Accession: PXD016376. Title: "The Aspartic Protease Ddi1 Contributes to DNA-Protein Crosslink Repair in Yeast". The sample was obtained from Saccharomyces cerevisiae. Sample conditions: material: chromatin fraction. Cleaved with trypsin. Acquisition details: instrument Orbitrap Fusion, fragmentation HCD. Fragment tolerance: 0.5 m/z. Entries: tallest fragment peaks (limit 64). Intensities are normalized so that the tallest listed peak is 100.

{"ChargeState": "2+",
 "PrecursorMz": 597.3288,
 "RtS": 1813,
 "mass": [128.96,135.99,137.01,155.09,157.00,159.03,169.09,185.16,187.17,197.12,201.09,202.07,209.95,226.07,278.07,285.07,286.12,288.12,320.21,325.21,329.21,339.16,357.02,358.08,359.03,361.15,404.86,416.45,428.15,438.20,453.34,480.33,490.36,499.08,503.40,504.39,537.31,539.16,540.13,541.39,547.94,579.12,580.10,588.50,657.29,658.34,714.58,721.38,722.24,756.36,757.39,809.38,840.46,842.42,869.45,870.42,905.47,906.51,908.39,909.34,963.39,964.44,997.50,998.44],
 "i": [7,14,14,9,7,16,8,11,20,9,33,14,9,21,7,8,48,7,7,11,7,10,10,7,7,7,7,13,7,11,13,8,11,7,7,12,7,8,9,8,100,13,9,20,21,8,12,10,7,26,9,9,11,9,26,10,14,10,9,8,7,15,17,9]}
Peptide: VPQLVQQDTR[Label:13C(6)15N(4)]
Chance of being right: 0.99
Mods: a heavy SILAC label on R10; Molecular formula: C44[13C]6H86N12[15N]4O17; Calculated mass: 1192.6440 Da; Bonds covered: 7 of 9; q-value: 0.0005; Protein: Enolase-phosphatase E1 (UTR4, P32626); Precursor neutral mass: 1192.643 Da
Annotated peaks: 169.09 -> a2, 185.16 -> y1, 197.12 -> b2, 286.12 -> y2, 320.21 -> y5-H2O++, 325.21 -> b3, 329.21 -> y5++, 438.20 -> b4, 537.31 -> b5, 547.94 -> y9++, 588.50 -> prec-H2O++, 657.29 -> y5, 658.34 -> y5 13C, 756.36 -> y6, 757.39 -> y6 13C, 869.45 -> y7, 870.42 -> y7 13C, 908.39 -> b8, 997.50 -> y8, 998.44 -> y8 13C